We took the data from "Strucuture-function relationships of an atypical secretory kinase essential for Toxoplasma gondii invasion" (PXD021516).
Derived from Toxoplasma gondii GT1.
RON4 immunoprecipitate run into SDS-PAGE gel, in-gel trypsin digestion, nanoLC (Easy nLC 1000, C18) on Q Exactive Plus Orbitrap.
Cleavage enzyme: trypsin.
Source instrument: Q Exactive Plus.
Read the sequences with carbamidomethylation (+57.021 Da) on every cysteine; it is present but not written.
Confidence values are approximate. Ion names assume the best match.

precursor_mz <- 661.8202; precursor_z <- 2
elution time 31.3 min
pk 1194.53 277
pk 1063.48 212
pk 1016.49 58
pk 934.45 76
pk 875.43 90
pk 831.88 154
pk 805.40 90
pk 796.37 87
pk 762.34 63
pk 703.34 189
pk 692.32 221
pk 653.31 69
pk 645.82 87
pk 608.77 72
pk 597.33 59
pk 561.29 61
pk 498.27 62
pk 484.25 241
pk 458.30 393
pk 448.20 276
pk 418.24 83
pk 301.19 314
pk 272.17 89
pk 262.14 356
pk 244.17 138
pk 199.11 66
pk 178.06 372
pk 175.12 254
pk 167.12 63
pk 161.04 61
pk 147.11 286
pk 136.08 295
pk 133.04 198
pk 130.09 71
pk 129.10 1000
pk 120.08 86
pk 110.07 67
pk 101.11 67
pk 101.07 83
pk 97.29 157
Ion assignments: y1 (147.11) | y2 (262.14) | y4 (448.20) | y5 (561.29) | y6 (692.32) | y7 (805.40) | y8 (934.45) | y9 (1063.48) | y10 (1194.53) | b6 (762.34) | b7 (875.43) | y1-H2O (129.10) | y1-NH3 (130.09) | a1 (101.11) | p-NH3++ (653.31)
First choice: KMEEIMIGEDK - confident, 99%
PTMs: none; Elemental formula: C55H95N13O20S2; Theoretical neutral mass: 1321.6258 Da; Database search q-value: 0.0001; Protein: CCT-beta (TGGT1_243710, S7UFS3); Position in protein: 351-361; Taxon: Toxoplasma gondii; Measured neutral mass: 1321.626 Da; Stretches of unproven order: G8-E9